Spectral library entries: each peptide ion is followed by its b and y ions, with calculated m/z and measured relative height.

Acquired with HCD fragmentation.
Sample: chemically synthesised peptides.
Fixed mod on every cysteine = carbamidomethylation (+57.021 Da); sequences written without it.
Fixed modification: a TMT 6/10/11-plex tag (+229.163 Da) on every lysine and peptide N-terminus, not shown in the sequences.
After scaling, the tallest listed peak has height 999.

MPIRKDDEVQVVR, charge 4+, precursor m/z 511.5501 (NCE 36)
175.119	370	y1
274.187	50	y2
361.211	180	b1
364.228	40	b4^2
373.256	80	y3
400.583	739	b6^3
438.925	999	b7^3
458.263	20	b2
481.939	210	b8^3
501.314	220	y4
514.962	140	b9^3
557.648	440	b10^3
561.663	90	y12^3
571.348	30	b3
590.671	200	b11^3
600.383	150	y5
623.694	160	b12^3
657.884	20	b7^2
658.872	40	y9^2
722.405	10	b8^2
729.425	300	y6
771.939	20	b9^2
835.969	80	b10^2
841.991	10	y12^2
844.452	160	y7
885.503	10	b11^2
959.479	20	y8

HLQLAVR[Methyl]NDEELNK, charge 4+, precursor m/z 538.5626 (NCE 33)
184.118	20	b1^2
240.660	30	b2^2
245.663	40	y2^2
302.205	30	y3^2
304.690	390	b3^2
361.232	140	b4^2
367.229	240	b1
376.276	320	y1
396.750	60	b5^2
430.921	80	b9^3
431.248	60	y5^2
473.935	140	b10^3
480.313	200	b2
490.319	839	y2
516.949	160	b11^3
531.343	10	b7^2
588.364	10	b8^2
603.403	180	y3
608.372	130	b3
630.841	30	y8^2
645.878	140	b9^2
680.375	80	y9^2
710.399	370	b10^2
715.894	220	y10^2
732.445	40	y4
772.436	220	y11^2
774.920	999	b11^2
792.493	10	b5
831.462	90	b12^2
836.465	30	y12^2
861.488	10	y5
891.561	10	b6

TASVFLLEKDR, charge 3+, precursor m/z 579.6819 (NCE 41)
175.119	999	y1
290.146	60	y2
324.206	120	y3^2
331.218	200	b1
388.727	40	y4^2
402.255	170	b2
445.269	60	y5^2
489.287	569	b3
501.811	60	y6^2
575.345	80	y7^2
588.355	759	b4
624.879	40	y8^2
647.404	90	y3
668.395	50	y9^2
703.914	90	y10^2
724.450	30	b9^2
735.424	599	b5
776.446	120	y4
781.963	190	b10^2
848.508	260	b6
889.530	160	y5
961.592	60	b7
1002.615	120	y6
1090.635	70	b8
1149.683	140	y7
1248.751	30	y8
1335.783	50	y9

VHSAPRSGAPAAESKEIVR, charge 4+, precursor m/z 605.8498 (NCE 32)
175.119	500	y1
480.806	500	y6^2
678.709	999	b16^3
698.054	500	y18^3
749.427	999	b18^3

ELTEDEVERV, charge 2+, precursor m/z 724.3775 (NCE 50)
118.086	40	y1
274.187	280	y2
359.213	999	b1
403.230	340	y3
472.297	450	b2
502.298	110	y4
573.345	270	b3
631.341	160	y5
702.387	210	b4
817.414	809	b5
946.457	200	b6

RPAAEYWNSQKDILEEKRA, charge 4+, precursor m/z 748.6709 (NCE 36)
246.156	40	y2
277.684	20	b3^2
302.211	420	y3^2
366.732	230	y4^2
377.724	200	b5^2
386.271	410	b1
459.256	90	b6^2
487.795	70	y6^2
544.337	999	y7^2
552.295	70	b7^2
563.342	40	y10^3
592.352	430	y11^3
601.851	80	y8^2
603.414	60	y3
609.317	110	b8^2
630.367	70	y12^3
635.672	160	b12^3
673.367	40	b13^3
692.393	120	y13^3
711.062	60	b14^3
746.748	100	y14^3
754.441	160	b5
780.480	30	y9^2
813.441	80	y16^3
844.509	120	y10^2
861.499	50	y5
869.471	330	y18^3
888.025	150	y11^2
916.176	70	b17^3
917.504	130	b6
953.005	360	b12^2
974.583	40	y6
1038.086	80	y13^2
1087.667	50	y7
1195.131	40	b16^2
1217.626	40	b8

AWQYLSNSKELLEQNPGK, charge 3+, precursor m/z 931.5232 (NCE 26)
301.207	241	b1
376.276	154	y1
433.297	88	y2
487.287	154	b2
530.350	999	y3
615.345	165	b3
644.393	384	y4
768.932	220	b9^2
772.451	428	y5
778.409	99	b4
807.485	132	y10^2
833.454	318	b10^2
889.996	373	b11^2
891.493	110	b5
901.494	307	y6
946.538	571	b12^2
951.538	285	y13^2
1008.081	143	y14^2
1011.059	472	b13^2
1014.578	88	y7
1075.088	220	b14^2
1089.612	143	y15^2
1127.662	88	y8
1132.110	779	b15^2
1153.641	110	y16^2
1209.147	55	b17^2
1246.681	154	y17^2

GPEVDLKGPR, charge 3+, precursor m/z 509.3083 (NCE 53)
175.119	509	y1
272.172	240	y2
287.192	989	b1
329.193	360	y3
384.244	90	b2
400.271	230	y5^2
513.287	999	b3
612.355	170	b4
620.367	30	y9^2
686.451	30	y4
727.382	559	b5
799.535	60	y5
840.466	30	b6
914.562	40	y6
1013.630	20	y7